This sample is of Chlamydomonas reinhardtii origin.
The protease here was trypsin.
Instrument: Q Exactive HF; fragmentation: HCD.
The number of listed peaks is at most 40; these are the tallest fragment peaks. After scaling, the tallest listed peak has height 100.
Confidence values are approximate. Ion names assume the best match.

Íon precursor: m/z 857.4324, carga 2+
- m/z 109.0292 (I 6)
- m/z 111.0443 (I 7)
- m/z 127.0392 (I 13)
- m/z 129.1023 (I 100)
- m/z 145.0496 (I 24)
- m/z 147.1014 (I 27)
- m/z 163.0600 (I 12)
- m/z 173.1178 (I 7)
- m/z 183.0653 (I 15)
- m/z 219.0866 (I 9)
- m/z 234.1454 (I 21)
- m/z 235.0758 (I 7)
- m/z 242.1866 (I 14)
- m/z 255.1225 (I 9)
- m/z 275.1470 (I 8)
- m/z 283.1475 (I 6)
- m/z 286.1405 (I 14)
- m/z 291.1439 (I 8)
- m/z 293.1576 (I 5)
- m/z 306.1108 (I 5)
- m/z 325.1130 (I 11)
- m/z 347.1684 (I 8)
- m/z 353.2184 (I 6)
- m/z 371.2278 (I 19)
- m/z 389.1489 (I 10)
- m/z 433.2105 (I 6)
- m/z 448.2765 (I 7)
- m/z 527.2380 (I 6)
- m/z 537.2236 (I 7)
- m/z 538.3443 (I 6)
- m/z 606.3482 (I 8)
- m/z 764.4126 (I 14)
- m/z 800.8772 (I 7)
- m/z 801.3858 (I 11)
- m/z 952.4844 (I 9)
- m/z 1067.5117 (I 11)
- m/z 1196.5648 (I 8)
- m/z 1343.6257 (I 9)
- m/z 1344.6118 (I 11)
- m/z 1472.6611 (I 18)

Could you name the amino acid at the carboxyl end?
Lysine, symbol K.

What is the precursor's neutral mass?
Evaluating 2 × (m/z − 1.00728) gives 1712.850 Da.

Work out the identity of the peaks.
129.1023 y(1)-H2O, 234.1454 y(2), 242.1866 b(2), 353.2184 b(3)-H2O, 371.2278 b(3), 448.2765 y(4), 606.3482 y(6), 764.4126 y(8), 800.8772 y(15)++, 801.3858 y(15)++ isotope, 952.4844 y(10), 1067.5117 y(11), 1196.5648 y(12), 1343.6257 y(13), 1472.6611 y(14)

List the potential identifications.
1) IKEFEDSTGTGTTISK - 0.99

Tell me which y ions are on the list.
y2, y4, y6, y8, y10, y11, y12, y13, y14 and y15.

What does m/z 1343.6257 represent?
The peak at m/z 1343.6257 is assigned to y(13), which represents the last 13 residues (FEDSTGTGTTISK), charge 1+.

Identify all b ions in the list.
b2 and b3.

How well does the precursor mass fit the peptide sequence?
m/z calculated: 857.4307. Resulting error: +2.0 ppm.